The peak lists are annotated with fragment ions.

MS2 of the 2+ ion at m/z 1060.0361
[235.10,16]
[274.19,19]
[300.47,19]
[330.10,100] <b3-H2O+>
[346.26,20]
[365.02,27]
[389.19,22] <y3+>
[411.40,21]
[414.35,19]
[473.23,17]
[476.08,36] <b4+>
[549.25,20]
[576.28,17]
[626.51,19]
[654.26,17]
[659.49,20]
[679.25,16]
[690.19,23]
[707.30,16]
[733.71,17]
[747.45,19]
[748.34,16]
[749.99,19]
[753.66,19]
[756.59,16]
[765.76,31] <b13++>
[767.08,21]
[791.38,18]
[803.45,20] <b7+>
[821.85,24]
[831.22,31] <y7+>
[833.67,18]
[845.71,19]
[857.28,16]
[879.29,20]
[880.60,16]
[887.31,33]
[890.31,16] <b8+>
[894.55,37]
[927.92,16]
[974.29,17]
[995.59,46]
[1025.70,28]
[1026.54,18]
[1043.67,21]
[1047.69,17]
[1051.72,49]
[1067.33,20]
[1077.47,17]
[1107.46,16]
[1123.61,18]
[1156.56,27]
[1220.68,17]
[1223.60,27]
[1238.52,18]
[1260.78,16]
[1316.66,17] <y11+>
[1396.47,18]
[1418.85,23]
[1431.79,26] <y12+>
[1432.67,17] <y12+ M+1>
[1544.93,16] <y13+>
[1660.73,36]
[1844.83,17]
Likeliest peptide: MTDQVLDSIREELEALEK, fairly high, 90%
Mods: none; Intensity explained: 23%; Backbone bonds with an ion: 8 of 17; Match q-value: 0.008; Stretches of unproven order: M1-Q4, I9-E11, E12-L13, E14-A15, L16-K18

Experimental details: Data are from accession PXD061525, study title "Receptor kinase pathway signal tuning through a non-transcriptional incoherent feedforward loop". The sample comes from Arabidopsis thaliana. The sample: treatment: CLE45 peptide; material: roots; dose: 20 nM; time: 3 h treatment; extract: anti-GFP immunoprecipitate, gel lane 15-250 kDa. Cleavage enzyme: trypsin. Measured on Orbitrap Fusion. Low-resolution MS/MS; allow 0.5 m/z on fragment masses.